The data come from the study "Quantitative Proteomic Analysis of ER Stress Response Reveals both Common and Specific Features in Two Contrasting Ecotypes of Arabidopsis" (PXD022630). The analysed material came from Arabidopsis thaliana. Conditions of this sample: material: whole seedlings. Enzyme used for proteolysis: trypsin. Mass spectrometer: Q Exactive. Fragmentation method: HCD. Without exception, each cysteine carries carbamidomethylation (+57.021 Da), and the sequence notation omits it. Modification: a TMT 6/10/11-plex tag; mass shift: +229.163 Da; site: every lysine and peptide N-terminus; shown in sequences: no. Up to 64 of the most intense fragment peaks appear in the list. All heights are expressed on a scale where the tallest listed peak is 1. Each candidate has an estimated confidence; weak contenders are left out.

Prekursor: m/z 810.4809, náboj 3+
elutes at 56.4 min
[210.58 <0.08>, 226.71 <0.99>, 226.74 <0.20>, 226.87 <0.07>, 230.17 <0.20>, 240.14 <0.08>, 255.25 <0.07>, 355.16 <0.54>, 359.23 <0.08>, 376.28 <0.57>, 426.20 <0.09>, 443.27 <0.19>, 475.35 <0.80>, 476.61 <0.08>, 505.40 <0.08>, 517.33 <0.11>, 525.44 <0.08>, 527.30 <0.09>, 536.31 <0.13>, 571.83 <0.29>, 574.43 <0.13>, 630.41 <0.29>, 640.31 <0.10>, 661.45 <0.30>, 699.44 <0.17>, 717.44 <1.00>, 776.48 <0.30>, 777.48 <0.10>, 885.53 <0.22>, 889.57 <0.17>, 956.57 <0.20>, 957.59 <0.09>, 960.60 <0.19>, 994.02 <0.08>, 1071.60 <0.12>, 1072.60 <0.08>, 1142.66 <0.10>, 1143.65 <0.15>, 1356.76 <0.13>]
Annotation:
  230.17 intact tag
  240.14 int. PAA
  355.16 int. PAAD
  376.28 y1
  426.20 int. PAADA
  475.35 y2
  517.33 b3
  574.43 y3
  630.41 b4
  661.45 y4
  699.44 b5-18
  717.44 b5
  776.48 y5
  777.48 y5 13C
  885.53 b7
  889.57 y6
  956.57 b8
  957.59 b8 13C
  960.60 y7
  1071.60 b9
  1072.60 b9 13C
Best match: SLSISPAADAVDLALDSVVK
Posterior probability: 99%
Intensity explained: 66%
Bonds covered: 13 of 19
Neutral mass: 2428.421 Da
Order taken from the database: S1-S3, P6-A7, A10-L13